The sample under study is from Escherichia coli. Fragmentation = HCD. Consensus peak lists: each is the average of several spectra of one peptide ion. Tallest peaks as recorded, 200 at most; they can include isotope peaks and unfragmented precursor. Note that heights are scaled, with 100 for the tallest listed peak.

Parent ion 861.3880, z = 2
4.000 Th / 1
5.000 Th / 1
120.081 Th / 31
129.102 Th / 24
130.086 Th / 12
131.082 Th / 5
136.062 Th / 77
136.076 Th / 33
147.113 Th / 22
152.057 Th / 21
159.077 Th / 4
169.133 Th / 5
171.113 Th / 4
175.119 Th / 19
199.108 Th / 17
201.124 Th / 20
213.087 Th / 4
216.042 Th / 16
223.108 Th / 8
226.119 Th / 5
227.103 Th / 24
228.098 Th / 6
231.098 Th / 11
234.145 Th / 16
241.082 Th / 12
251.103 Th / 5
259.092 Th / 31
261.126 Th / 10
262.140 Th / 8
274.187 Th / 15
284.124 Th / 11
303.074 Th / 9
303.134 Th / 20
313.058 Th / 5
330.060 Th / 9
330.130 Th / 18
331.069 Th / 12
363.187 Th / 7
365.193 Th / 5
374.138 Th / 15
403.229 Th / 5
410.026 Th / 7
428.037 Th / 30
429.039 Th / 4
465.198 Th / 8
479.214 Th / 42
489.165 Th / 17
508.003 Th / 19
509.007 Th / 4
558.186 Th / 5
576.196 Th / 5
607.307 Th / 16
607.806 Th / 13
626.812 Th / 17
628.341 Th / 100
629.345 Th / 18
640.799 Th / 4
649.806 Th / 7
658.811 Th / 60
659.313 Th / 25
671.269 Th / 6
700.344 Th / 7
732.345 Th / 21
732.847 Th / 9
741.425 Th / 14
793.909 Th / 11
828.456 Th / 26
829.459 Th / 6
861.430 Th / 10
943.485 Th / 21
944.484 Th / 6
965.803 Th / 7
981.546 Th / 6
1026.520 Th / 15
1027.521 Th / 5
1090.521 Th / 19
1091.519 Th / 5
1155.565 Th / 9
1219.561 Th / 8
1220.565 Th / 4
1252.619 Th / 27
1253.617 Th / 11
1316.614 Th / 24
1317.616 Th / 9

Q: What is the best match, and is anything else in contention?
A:
#1 EEFPEM[+15.9949]DSLPQEVR (prob. 0.99)

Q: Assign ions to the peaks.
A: 175.119 y1, 274.187 y2, 403.229 y3, 628.341 y5, 741.425 y6, 828.456 y7, 943.485 y8, 1090.521 y9, 1219.561 y10, 1316.614 y11, 658.811 y11 2+, 732.345 y12 2+, 259.092 b2, 1026.520 y9-CH4SO, 1155.565 y10-CH4SO, 1252.619 y11-CH4SO, 626.812 y11-CH4SO 2+, 649.806 y11-H2O 2+, 700.344 y12-CH4SO 2+, 241.082 b2-H2O, 231.098 a2, 374.138 int. PEM[+15.9949], 489.165 int. PEM[+15.9949]D, 576.196 int. PEM[+15.9949]DS, 120.081 F immonium, 629.345 y5 M+1, 659.313 y11 2+ M+1, 732.847 y12 2+ M+1, 829.459 y7 M+1, 944.484 y8 M+1, 1027.521 y9-CH4SO M+1, 1091.519 y9 M+1, 1220.565 y10 M+1, 1253.617 y11-CH4SO M+1, 1317.616 y11 M+1

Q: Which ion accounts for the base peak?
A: The ion at m/z 628.341 is y5, corresponding to the last 5 residues (PQEVR), charge 1+.

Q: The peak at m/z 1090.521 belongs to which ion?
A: The signal at m/z 1090.521 corresponds to y9, namely the last 9 residues (MDSLPQEVR), charge 1+.

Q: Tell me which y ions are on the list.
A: y1, y2, y3, y5, y6, y7, y8, y9, y10, y11 and y12.

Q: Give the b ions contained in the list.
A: b2.